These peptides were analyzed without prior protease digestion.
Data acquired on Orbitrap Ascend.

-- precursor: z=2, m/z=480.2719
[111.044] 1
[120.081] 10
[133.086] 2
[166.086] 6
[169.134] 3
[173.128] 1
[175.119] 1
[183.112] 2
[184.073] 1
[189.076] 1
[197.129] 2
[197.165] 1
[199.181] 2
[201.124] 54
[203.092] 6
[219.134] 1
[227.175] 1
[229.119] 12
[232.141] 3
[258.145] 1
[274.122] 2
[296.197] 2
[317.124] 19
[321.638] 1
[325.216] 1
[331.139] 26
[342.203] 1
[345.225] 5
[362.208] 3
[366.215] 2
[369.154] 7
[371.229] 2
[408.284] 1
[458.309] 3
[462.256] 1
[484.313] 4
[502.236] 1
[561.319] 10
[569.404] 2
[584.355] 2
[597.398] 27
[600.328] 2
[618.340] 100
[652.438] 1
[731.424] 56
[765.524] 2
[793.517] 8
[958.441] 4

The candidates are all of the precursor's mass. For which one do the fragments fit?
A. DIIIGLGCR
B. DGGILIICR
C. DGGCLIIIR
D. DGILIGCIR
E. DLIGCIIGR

Answer: E
The number of matched b and y ions is 6 for A, 1 for B, 1 for C, 2 for D and 11 for E.

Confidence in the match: 99%
Fragment ions: 175.119 y1, 232.141 y2, 345.225 y3, 458.309 y4, 561.319 y5, 618.340 y6, 731.424 y7, 366.215 y7^2, 229.119 b2, 342.203 b3, 502.236 b5, 201.124 a2, 199.181 internal-LI-CO, 227.175 internal-LI, 274.122 internal-IGC
Likely co-fragmented peptide: KEILIPVF/2 at m/z 479.80, with 166.086 y1, 258.145 b2, 362.208 y3, 371.229 b3, 484.313 b4, 597.398 b5, 793.517 b7